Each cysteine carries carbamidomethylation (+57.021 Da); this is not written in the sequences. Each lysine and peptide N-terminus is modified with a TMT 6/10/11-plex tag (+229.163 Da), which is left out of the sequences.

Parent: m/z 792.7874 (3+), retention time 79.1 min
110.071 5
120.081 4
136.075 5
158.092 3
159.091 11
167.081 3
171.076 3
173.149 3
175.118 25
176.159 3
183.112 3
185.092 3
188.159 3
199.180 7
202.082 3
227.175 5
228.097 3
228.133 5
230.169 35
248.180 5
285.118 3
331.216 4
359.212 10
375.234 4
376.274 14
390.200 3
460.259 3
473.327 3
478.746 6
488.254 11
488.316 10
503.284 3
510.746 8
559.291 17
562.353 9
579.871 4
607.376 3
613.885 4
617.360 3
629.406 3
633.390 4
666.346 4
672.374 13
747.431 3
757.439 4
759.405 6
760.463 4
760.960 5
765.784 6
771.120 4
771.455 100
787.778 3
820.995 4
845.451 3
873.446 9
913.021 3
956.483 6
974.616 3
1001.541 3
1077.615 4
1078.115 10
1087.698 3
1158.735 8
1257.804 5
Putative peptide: EEAISNM(ox)VVALKELSIR (confident, 99%)
Formula: C98[13C]8H184N24[15N]2O32S
Calculated monoisotopic mass: 2375.3500 Da
Bonds covered: 14 of 16
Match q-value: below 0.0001
Neutral mass: 2375.340 Da
Stretches of unproven order: M7-V8, S15-I16
Matched peaks: {"y1-NH3": 158.09, "y1": 175.12, "tag ion": 230.17, "a1": 331.22, "b1": 359.21, "y3": 375.23, "a2": 460.26, "b2": 488.25, "y4": 488.32, "b3": 559.29, "y8++": 579.87, "y5": 617.36, "y9++": 629.41, "b4": 672.37, "b5": 759.41, "prec-CH4SO+++": 771.46, "a6": 845.45, "b6": 873.45, "b7-CH4SO": 956.48, "y6": 974.62, "y7": 1087.70, "y8": 1158.74, "y9": 1257.80}

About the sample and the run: Sample organism: Mus musculus. Conditions of this sample: material: CD4+ T cell blasts; extract: streptavidin affinity purification; mixed: p110δ-AviTag vs control pull-down, unstimulated vs TCR-stimulated. Proteolysis: trypsin. Acquisition: HCD on Q Exactive Plus.